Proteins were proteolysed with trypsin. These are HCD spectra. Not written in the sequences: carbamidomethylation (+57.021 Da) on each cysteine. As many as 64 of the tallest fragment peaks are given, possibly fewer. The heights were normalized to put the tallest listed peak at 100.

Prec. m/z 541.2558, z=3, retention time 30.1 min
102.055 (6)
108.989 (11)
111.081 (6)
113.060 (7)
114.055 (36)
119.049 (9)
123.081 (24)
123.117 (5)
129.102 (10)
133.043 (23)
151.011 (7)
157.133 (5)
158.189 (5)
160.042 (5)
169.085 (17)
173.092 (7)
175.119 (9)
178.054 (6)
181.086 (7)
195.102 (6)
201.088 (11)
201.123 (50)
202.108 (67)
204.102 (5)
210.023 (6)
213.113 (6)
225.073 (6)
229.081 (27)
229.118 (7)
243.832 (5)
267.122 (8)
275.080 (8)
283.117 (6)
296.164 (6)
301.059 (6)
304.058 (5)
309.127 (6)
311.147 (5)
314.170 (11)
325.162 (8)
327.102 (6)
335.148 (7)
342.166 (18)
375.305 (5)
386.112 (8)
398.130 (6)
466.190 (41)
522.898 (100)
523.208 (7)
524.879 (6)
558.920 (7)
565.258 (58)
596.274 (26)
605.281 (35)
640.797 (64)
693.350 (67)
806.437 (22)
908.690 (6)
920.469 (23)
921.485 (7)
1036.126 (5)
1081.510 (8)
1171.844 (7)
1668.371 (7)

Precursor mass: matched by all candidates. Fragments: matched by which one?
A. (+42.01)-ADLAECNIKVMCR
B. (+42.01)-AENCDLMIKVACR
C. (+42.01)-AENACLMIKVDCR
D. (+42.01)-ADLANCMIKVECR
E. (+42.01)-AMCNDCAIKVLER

Answer: A, (+42.01)-ADLAECNIKVMCR. How many b and y ions match? 12 for A, 3 for B, 3 for C, 7 for D and 2 for E.

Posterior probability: 99%
Peak labels: {"imm. E": 102.06, "b1": 114.06, "imm. C(cam)": 133.04, "y1": 175.12, "a2": 201.09, "internal-DL-CO": 201.12, "b2": 229.08, "internal-DL": 229.12, "internal-CN": 275.08, "a3": 314.17, "y2": 335.15, "b3": 342.17, "y3": 466.19, "y4": 565.26, "y9-H2O^2+": 596.27, "y9^2+": 605.28, "y10^2+": 640.80, "y5": 693.35, "y6": 806.44, "y7": 920.47}